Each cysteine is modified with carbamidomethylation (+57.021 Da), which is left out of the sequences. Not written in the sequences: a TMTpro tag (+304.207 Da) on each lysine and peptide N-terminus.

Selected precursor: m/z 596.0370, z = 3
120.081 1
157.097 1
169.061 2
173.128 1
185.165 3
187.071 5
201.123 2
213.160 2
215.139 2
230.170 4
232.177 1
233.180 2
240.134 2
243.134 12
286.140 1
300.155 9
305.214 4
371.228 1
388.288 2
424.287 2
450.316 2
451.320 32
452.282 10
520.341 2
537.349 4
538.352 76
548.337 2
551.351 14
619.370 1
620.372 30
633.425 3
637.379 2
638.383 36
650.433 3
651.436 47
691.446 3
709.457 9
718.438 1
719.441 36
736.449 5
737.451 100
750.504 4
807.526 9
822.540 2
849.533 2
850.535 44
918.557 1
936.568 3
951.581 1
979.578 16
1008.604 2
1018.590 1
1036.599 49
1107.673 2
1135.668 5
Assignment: FVSVLEGVLSK
Conf.: 99%
Mods: only the fixed ones
Calculated mass: 1785.0897 Da
Backbone bonds with an ion: 10 of 10
Measured neutral mass: 1785.089 Da
Interpreted peaks:
120.081 1 imm. F
157.097 1 GV internal
169.061 2 EG-H2O internal
173.128 1 LS-CO internal
185.165 3 VL-CO internal
187.071 5 EG internal
201.123 2 LS internal
213.160 2 VL internal
215.139 2 LE-CO internal
230.170 4 unknown
232.177 1 unknown
233.180 2 unknown
240.134 2 unknown
243.134 12 LE internal
286.140 1 EGV internal
300.155 9 LEG internal
305.214 4 whole tag
371.228 1 unknown
388.288 2 unknown
424.287 2 a1
450.316 2 unknown
451.320 32 y1
452.282 10 b1
520.341 2 y2-H2O
537.349 4 unknown
538.352 76 y2
548.337 2 unknown
551.351 14 b2
619.370 1 unknown
620.372 30 b3-H2O
633.425 3 y3-H2O
637.379 2 unknown
638.383 36 b3
650.433 3 unknown
651.436 47 y3
691.446 3 unknown
709.457 9 a4
718.438 1 unknown
719.441 36 b4-H2O
736.449 5 unknown
737.451 100 b4
750.504 4 y4
807.526 9 y5
822.540 2 a5
849.533 2 unknown
850.535 44 b5
918.557 1 y6-H2O
936.568 3 y6
951.581 1 a6
979.578 16 b6
1008.604 2 a7
1018.590 1 b7-H2O
1036.599 49 b7
1107.673 2 a8
1135.668 5 b8

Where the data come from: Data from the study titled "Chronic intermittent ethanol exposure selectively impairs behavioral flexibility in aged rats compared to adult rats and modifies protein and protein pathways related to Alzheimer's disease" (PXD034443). Organism: Rattus norvegicus. The sample: material: hippocampus; time: young adult (8 weeks old at start); tmt mix: ethanol gavage and water gavage rats; fraction: 23. Cleaved with trypsin. Analysis was carried out on Q Exactive HF.